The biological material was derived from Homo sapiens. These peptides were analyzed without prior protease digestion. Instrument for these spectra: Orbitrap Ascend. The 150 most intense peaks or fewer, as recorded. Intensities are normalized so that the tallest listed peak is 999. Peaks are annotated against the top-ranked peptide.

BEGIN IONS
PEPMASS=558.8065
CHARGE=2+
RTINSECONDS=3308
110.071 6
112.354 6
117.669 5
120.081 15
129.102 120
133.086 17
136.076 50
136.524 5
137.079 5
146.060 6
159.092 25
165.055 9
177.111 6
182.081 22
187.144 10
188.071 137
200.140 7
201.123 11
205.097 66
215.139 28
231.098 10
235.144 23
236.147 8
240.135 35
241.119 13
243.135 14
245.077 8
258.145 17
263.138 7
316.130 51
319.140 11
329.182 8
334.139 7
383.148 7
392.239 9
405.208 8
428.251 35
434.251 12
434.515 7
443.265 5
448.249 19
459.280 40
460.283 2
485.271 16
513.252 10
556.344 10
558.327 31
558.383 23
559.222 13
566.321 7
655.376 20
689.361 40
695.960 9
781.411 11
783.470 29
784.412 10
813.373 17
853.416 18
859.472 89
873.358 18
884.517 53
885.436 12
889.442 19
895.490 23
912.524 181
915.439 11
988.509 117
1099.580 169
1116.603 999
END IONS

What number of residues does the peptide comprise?
9 residues in total.

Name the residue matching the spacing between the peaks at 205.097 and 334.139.
The gap comes to 129.042. The residue that fits is glutamate (E), residue mass 129.043.

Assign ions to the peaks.
205.097 (y1), 334.139 (y2), 689.361 (y5), 859.472 (y7), 988.509 (y8), 258.145 (b2), 329.182 (b3), 428.251 (b4), 556.344 (b5), 783.470 (b7), 392.239 (b7^2), 316.130 (y2-H2O), 240.135 (b2-H2O), 241.119 (b2-NH3), 895.490 (b8-NH3), 448.249 (b8-NH3^2), 1116.603 (prec), 485.271 (KNLE internal), 159.092 (imm. W)

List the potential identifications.
KEAVKNLEW
Est. probability: 99%
Alternatives: nothing close

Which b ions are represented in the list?
b2, b3, b4, b5 and b7.

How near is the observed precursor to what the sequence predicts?
The expected m/z is 558.8060, making the error +0.8 ppm.

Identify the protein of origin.
Collagen alpha-2(VI) chain (COL6A2, P12110), residues 688 to 696.

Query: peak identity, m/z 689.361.
Peak at m/z 689.361, assigned y5: the last 5 residues (KNLEW), charge 1+.